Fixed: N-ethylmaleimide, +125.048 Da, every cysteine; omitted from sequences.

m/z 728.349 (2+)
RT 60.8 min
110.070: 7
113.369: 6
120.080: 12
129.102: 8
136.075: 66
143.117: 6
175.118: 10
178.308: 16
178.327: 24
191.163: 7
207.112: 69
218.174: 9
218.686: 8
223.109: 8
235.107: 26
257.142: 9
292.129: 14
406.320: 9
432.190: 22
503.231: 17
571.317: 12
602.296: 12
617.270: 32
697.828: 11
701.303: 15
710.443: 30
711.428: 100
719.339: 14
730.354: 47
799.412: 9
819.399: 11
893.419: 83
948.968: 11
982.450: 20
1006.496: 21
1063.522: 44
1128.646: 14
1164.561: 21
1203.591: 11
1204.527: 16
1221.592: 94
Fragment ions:
432.19 → y3 +CGK
503.23 → y4 +A
617.27 → y5 +N
730.35 → y6 +L
893.42 → y7 +Y
1006.50 → y8 +L
1063.52 → y9 +G
1164.56 → y10 +T
1221.59 → y11 +G
235.11 → b2 +AY
292.13 → b3 +G
129.10 → y1-18
1203.59 → y11-18
602.30 → y11-18^2
207.11 → a2
719.34 → prec-18^2
136.08 → immonium Y
Proposed sequence: AYGTGLYLNACGK
Match probability: 0.99
Mods: only the fixed ones
Molecular formula: C65H98N16O20S
Calculated mass: 1454.6864 Da
Intensity explained: 61%
Cleavages seen: 9 of 12
Specificity: one end was not made by the enzyme
Residues the ladder does not order: A1-Y2, C11-K13

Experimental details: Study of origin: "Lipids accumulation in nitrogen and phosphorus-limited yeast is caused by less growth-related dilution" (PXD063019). Species listed for the study: Yarrowia lipolytica and Rhodotorula toruloides. Experimental condition: strain: IFO0880; material: cells; method: label-free data-dependent acquisition, Orbitrap Fusion Lumos. Proteins were proteolysed with trypsin. For these spectra the fragmentation method was HCD.